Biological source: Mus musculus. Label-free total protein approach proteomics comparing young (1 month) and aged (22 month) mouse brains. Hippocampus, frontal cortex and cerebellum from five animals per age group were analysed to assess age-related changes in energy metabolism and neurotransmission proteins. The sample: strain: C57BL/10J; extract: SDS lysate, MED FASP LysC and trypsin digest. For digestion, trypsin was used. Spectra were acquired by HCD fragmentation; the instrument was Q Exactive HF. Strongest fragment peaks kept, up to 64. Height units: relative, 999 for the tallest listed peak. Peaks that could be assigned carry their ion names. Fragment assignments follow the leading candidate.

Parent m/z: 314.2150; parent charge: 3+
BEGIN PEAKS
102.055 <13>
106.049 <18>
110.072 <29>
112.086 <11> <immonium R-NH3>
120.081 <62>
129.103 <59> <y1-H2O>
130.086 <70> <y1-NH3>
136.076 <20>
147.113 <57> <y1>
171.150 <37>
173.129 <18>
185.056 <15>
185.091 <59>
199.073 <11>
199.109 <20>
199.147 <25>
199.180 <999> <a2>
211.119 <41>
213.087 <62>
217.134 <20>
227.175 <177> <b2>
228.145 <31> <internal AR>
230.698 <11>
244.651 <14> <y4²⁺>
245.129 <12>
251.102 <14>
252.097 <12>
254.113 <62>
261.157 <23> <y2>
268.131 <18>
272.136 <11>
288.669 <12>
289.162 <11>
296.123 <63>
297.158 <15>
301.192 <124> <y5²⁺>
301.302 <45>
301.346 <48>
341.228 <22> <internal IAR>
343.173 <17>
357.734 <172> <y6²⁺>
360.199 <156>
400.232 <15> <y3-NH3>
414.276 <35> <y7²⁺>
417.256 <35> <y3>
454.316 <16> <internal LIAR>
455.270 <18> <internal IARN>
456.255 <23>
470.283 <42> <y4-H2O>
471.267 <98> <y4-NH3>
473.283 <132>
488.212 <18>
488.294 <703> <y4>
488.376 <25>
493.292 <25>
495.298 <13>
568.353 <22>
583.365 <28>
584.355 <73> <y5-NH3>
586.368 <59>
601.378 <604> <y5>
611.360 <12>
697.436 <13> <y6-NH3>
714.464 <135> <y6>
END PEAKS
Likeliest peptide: LILIARNK (almost certain, 99%)
Molecular formula: C43H81N13O10
Error: +0.2 ppm
Bonds covered: 7 of 7
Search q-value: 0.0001
Organism: Mus musculus
Precursor neutral mass: 939.623 Da
Order taken from the database: none